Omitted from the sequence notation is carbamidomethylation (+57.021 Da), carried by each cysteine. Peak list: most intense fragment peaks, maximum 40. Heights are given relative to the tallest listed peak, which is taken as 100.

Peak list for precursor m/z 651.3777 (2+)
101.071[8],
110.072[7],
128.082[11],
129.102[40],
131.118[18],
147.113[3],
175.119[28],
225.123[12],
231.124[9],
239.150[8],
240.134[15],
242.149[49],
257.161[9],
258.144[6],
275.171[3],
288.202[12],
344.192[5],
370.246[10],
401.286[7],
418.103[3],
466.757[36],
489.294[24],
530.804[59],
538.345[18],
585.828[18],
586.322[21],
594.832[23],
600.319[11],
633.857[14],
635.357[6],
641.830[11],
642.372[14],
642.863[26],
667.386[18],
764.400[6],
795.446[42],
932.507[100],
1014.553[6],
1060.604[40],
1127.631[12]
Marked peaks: y1 +R at 175.119; y2 +L at 288.202; y3 +I at 401.286; y4 +H at 538.345; y5 +E at 667.386; y6 +Q at 795.446; y7 +H at 932.507; y7²⁺ at 466.757; y8 +K at 1060.604; y8²⁺ at 530.804; y9²⁺ +Q at 594.832; b2 +IQ at 242.149; b3 +K at 370.246; b5 +HQ at 635.357; b6 +E at 764.400; b8 +HI at 1014.553; b9 +L at 1127.631; y9-H2O²⁺ at 585.828; y9-NH3²⁺ at 586.322; b2-NH3 at 225.123; b4-H2O at 489.294; precursor-H2O²⁺ at 642.372; precursor-NH3²⁺ at 642.863; QK internal at 257.161; imm(Q) at 101.071; imm(H) at 110.072
Top candidate: IQKHQEHILR, almost certain, 99%
PTMs: none; Formula: C57H96N20O15; Mass error: +3.4 ppm; Matched intensity: 79%; Cleavages seen: 9 of 9; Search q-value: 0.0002; Protein: Transcription intermediary factor 1-beta (TRIM28, Q13263); Residues the ladder does not order: none

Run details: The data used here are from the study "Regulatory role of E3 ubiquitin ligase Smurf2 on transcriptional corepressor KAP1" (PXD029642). In terms of species, the sample is from Homo sapiens. The sample: strain: HEK293T; material: cells; genotype: FLAG-KAP1 overexpression. Proteolytic enzyme: trypsin. How were the spectra acquired? On Q Exactive, using HCD.